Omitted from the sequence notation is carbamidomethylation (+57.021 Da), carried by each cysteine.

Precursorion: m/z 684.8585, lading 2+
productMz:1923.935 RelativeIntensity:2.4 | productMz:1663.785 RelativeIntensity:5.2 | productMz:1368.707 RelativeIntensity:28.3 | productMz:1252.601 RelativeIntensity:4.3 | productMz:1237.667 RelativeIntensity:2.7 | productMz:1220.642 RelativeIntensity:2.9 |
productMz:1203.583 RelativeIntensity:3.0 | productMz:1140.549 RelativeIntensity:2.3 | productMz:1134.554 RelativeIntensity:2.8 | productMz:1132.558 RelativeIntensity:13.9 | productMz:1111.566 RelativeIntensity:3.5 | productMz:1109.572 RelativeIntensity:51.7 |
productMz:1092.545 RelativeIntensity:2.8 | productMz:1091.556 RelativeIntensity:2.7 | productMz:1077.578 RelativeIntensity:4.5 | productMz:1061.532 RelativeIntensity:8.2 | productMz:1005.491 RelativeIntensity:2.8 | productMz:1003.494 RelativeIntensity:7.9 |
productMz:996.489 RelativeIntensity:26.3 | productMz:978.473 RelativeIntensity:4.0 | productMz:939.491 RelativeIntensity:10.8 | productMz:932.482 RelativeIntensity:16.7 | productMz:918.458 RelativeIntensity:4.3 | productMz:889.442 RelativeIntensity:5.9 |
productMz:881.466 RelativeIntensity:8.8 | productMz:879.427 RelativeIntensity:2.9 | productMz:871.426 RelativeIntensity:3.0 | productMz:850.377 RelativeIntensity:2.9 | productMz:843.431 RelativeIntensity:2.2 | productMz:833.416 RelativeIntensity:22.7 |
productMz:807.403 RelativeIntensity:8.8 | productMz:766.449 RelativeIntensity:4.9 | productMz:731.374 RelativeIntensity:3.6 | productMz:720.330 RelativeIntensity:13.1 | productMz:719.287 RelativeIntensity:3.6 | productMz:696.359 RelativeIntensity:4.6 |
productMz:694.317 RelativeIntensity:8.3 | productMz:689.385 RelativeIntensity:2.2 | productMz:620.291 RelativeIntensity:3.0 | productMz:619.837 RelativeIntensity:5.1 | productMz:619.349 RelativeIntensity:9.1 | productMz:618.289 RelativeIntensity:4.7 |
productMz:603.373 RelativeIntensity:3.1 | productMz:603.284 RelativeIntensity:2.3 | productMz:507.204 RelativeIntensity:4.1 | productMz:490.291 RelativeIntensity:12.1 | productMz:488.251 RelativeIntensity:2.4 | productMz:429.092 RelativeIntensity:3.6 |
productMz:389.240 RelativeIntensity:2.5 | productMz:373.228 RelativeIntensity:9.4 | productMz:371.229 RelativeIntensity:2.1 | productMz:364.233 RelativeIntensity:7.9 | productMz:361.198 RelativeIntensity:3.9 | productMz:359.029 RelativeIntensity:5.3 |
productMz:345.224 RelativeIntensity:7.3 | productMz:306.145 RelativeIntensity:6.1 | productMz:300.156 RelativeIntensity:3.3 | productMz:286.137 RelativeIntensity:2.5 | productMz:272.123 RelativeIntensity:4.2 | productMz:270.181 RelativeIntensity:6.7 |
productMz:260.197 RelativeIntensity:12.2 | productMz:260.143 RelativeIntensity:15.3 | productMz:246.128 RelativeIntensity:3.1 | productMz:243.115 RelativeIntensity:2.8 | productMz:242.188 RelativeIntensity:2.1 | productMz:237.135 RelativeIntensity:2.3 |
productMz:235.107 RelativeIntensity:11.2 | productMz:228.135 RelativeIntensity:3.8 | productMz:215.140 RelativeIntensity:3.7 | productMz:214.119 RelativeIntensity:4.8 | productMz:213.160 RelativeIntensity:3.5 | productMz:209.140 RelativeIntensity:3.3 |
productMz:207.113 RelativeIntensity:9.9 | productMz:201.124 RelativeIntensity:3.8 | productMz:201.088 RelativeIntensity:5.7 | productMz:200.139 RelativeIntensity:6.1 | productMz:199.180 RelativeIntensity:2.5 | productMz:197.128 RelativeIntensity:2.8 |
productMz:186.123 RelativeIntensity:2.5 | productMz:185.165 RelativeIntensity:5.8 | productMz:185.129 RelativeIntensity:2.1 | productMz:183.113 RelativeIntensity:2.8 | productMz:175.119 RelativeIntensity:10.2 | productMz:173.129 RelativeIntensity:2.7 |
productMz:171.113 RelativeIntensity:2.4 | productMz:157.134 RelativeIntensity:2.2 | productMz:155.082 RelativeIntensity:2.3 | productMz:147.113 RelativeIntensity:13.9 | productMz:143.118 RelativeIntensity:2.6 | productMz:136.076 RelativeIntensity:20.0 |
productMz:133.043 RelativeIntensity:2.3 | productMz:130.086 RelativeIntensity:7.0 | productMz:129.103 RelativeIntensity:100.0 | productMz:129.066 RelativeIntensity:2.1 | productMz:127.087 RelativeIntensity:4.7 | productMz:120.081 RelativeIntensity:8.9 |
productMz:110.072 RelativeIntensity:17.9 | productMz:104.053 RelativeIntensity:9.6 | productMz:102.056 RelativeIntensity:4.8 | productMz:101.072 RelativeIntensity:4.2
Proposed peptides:
#1 MKLDDYITELK (0.99)
Mods: none; Elemental formula: C61H101N13O20S; Precursor error: +1.3 ppm; Explained intensity: 47%; Bonds covered: 10 of 10; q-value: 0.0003; Source protein: M20 family metallopeptidase (HWQ14_21415, A0A7H8UJM7); Residues: 1-11; Protein's organism: Enterobacter cloacae; Order not shown by the fragments: none
Annotation:
102.06 → imm E
104.05 → imm M
129.10 → y1-H2O
130.09 → y1-NH3
136.08 → imm Y
147.11 → y1
242.19 → y2-H2O
243.12 → b2-NH3
260.14 → b2
260.20 → y2
371.23 → y3-H2O
373.23 → b3
389.24 → y3
488.25 → b4
490.29 → y4
603.28 → b5
603.37 → y5
879.43 → b7
881.47 → y7
978.47 → y8-H2O
996.49 → y8
1091.56 → y9-H2O
1092.55 → y9-NH3
1109.57 → y9
1220.64 → y10-NH3
1237.67 → y10
1368.71 → prec

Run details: This one is from Enterobacter cloacae. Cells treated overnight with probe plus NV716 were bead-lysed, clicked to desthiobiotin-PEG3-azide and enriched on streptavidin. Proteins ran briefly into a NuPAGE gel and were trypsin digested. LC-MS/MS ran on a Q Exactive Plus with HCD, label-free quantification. Experimental condition: strain: ATCC 23355; material: cell lysate; extract: streptavidin enrichment of click-labelled proteins. The digesting enzyme was trypsin. Measured on Q Exactive Plus. Where isotope peaks gave a fragment's charge, it was converted to its singly charged m/z.